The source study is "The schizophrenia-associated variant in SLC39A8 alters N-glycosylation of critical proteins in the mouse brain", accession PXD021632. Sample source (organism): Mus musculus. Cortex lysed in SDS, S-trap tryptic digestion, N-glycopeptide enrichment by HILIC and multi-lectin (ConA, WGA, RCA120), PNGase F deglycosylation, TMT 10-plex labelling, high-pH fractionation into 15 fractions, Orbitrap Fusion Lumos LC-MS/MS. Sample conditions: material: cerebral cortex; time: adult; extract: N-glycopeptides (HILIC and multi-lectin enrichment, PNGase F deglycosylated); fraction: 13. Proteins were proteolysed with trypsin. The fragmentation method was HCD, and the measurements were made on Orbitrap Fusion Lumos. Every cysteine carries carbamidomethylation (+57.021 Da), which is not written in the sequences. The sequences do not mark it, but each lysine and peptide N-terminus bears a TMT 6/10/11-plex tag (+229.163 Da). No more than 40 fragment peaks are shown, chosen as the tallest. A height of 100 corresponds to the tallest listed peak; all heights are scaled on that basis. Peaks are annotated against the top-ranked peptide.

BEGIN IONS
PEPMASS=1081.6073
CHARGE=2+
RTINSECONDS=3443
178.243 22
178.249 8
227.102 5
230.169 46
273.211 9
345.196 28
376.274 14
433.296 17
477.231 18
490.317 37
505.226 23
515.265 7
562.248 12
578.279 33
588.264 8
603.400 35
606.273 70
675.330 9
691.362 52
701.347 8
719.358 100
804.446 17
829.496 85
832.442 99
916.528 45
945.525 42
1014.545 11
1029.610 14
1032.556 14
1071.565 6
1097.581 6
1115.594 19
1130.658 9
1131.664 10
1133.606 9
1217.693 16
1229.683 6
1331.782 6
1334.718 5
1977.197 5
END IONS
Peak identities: 376.274 [y1] | 433.296 [y2] | 490.317 [y3] | 603.400 [y4] | 829.496 [y6] | 916.528 [y7] | 1029.610 [y8] | 1130.658 [y9] | 1217.693 [y10] | 345.196 [b1] | 505.226 [b2] | 606.273 [b3] | 719.358 [b4] | 832.442 [b5] | 945.525 [b6] | 1032.556 [b7] | 1133.606 [b8] | 588.264 [b3-H2O] | 701.347 [b4-H2O] | 1014.545 [b7-H2O] | 1115.594 [b8-H2O] | 477.231 [a2] | 578.279 [a3] | 691.362 [a4] | 804.446 [a5] | 227.102 [internal PE] | 230.169 [cleaved tag] | 1131.664 [y9 13C]
Match: N[+0.9840]CTLLLSTLSPELGGK
P(correct): 99%
Lower-ranked matches: none close
Modified residues: deamidation on N1; Molecular formula: C89[13C]8H166N20[15N]2O30S; Precursor error: -3.2 ppm; Bonds covered: 14 of 15; Source protein: Myelin-associated glycoprotein (Mag, P20917); Organism: Mus musculus; Measured neutral mass: 2161.200 Da; Residues the ladder does not order: P11-E12